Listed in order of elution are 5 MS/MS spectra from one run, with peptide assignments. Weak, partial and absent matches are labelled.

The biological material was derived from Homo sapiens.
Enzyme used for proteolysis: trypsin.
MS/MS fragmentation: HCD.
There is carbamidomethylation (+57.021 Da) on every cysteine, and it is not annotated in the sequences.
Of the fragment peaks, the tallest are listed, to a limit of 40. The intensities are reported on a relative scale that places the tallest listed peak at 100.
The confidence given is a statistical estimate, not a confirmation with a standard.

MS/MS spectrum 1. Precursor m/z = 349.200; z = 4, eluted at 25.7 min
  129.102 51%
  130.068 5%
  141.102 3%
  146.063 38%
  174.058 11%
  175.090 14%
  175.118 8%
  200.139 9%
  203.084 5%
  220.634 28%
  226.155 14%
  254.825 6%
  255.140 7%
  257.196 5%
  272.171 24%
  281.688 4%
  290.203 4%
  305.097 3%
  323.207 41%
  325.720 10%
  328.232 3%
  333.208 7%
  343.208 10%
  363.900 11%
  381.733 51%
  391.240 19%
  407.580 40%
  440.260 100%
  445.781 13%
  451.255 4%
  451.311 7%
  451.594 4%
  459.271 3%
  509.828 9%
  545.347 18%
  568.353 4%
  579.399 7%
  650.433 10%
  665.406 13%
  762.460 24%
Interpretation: (+42.01)-MMAKKPPKPAPR
ID confidence: 0.99
Alternative assignments: none found
Monoisotopic mass: 1392.7734 Da | Order not fixed by the main ion series: none
Labelled peaks: a1 = 146.063, b1 = 174.058, int MA-CO = 175.090, y1 = 175.118, int AK = 200.139, int MA = 203.084, y4(2+) = 220.634, int KP = 226.155, y7(3+) = 254.825, int KK = 257.196, y2 = 272.171, b2 = 305.097, int KPP = 323.207, int AKK = 328.232, y6(2+) = 333.208, y3 = 343.208, y10(3+) = 363.900, y7(2+) = 381.733, y11(3+) = 407.580, y4 = 440.260, y8(2+) = 445.781, int MAKK = 459.271, y9(2+) = 509.828, y10(2+) = 545.347, y5 = 568.353, y6 = 665.406, y7 = 762.460

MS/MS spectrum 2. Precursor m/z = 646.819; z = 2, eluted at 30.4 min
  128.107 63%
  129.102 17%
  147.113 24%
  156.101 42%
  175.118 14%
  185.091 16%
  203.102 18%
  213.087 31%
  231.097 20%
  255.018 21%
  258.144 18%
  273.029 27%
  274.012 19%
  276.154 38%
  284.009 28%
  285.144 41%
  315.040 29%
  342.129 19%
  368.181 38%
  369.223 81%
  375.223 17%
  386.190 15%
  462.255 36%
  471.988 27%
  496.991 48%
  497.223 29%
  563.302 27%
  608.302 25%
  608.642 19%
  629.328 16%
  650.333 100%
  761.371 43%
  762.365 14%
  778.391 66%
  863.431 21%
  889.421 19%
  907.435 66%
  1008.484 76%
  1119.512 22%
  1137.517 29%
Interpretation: (+42.01)-IETEQSTSVEK
ID confidence: 0.90
Alternative assignments: none found
Monoisotopic mass: 1291.6143 Da | Order not fixed by the main ion series: none
Labelled peaks: a1 = 128.107, y1-H2O = 129.102, y1 = 147.113, b1 = 156.101, int ET-CO = 203.102, int ET-H2O = 213.087, int ET = 231.097, y2-H2O = 258.144, y2 = 276.154, b2 = 285.144, b3-H2O = 368.181, y3 = 375.223, b3 = 386.190, y4 = 462.255, b4-H2O = 497.223, y5 = 563.302, y6 = 650.333, y7-NH3 = 761.371, y7 = 778.391, y8-H2O = 889.421, y8 = 907.435, y9 = 1008.484, y10-H2O = 1119.512, y10 = 1137.517

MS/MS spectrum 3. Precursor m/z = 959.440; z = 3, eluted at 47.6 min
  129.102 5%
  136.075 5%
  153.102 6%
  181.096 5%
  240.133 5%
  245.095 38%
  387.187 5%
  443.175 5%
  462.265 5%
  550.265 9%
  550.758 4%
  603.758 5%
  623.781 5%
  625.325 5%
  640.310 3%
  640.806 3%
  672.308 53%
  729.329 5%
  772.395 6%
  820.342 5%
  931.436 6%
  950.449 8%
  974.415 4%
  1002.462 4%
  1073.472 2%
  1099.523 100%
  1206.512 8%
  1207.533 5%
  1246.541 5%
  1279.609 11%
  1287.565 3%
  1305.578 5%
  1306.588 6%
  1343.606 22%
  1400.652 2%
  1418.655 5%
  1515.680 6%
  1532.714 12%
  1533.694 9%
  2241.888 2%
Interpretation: EKEPTEDYVDVLNPM(+15.99)PACFYTVSR
ID confidence: 0.90
Alternative assignments: none found
Monoisotopic mass: 2875.3044 Da | Order not fixed by the main ion series: E1-E3, P4-D10, P14-M15, P16-C18, T21-R24
Labelled peaks: Imm-Y = 136.075, b2-H2O = 240.133, b3 = 387.187, int PTED = 443.175, y4 = 462.265, y9(2+) = 550.758, b10(2+) = 603.758, y5 = 625.325, y6 = 772.395, b8-H2O = 974.415, b9-H2O = 1073.472, b10 = 1206.512, b11-H2O = 1287.565, b11 = 1305.578, b11 13C = 1306.588, b12-H2O = 1400.652, b12 = 1418.655, b13-NH3 = 1515.680, b13 = 1532.714

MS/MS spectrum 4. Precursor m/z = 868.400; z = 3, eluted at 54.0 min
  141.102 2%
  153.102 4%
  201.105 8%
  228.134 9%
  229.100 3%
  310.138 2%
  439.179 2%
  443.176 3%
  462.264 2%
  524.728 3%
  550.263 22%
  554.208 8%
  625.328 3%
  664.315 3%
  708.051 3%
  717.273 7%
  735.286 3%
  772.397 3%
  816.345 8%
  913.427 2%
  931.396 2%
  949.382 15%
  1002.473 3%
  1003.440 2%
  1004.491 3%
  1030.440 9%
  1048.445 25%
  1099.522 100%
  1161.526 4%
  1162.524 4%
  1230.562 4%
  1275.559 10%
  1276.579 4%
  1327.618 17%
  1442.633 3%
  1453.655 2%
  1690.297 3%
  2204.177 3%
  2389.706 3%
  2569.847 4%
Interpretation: EPTEDYVDVLNPMPACFYTVSR
ID confidence: 0.90
Alternative assignments: none found
Monoisotopic mass: 2602.1720 Da | Order not fixed by the main ion series: E1-Y6, V7-D8, P12-C16, T19-R22
Labelled peaks: b3-H2O = 310.138, b4-H2O = 439.179, int PTED = 443.176, y4 = 462.264, b5-H2O = 554.208, y5 = 625.328, b6-H2O = 717.273, b6 = 735.286, y6 = 772.397, b7-H2O = 816.345, b8 = 949.382, b9-H2O = 1030.440, b9 = 1048.445, b10 = 1161.526, b10 13C = 1162.524, b11 = 1275.559, y12 = 1442.633

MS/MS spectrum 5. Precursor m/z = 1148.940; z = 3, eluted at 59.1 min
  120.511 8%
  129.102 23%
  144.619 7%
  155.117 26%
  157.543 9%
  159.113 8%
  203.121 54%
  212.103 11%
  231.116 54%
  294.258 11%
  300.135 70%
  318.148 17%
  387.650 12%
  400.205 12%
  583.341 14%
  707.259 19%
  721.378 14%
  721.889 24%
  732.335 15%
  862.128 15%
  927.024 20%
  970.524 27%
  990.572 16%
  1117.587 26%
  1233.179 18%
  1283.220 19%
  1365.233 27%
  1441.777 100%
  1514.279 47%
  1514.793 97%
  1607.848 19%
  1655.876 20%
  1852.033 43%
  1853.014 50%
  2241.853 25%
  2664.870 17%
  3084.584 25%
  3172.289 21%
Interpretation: VMSVGQN(+0.98)YTIELEKPVTLPNLFSVIDYFVK
ID confidence: 0.50
Alternative assignments: VMSVGQ(+0.98)NYTIELEKPVTLPNLFSVIDYFVK [0.40]
Labelled peaks (top candidate): y1-H2O = 129.102, a2 = 203.121, int PN = 212.103, b2 = 231.116, b3-H2O = 300.135, b3 = 318.148, y12(2+) = 721.378, y8 = 970.524, y17(2+) = 990.572, y9 = 1117.587, y22(2+) = 1283.220, y12 = 1441.777, y26(2+) = 1514.793, y28(2+) = 1607.848, y14 = 1655.876, y16 = 1852.033